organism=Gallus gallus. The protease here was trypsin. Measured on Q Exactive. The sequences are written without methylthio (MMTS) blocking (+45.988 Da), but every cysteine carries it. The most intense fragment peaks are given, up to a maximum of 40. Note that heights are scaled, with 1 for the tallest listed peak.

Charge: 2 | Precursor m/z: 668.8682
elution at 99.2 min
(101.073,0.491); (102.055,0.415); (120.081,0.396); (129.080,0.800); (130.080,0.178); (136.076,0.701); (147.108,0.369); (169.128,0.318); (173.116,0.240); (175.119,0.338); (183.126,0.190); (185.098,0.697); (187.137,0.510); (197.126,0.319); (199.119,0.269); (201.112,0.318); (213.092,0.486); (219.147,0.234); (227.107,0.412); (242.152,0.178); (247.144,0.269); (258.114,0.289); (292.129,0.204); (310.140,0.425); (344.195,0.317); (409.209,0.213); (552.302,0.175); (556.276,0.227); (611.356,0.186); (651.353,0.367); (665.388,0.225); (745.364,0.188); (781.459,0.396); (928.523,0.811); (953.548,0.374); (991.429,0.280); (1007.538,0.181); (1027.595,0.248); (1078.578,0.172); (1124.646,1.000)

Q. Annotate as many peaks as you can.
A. y1 (175.119) | y7 (781.459) | y8 (928.523) | y9 (1027.595) | y10 (1124.646) | y11^2+ (611.356) | b3 (310.140) | b4 (409.209) | b5 (556.276) | b3-H2O (292.129) | b6-H2O (651.353) | int PVF (344.195) | immonium E (102.055) | immonium F (120.081)

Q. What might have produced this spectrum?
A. DPPVFIPAPVER, probability 0.99
Another precursor seems to contribute: GAEADQVIEYLK, 2+, precursor 668.34. Ions: y4 (552.302) | y5 (665.388) | y8 (1007.538) | y9 (1078.578)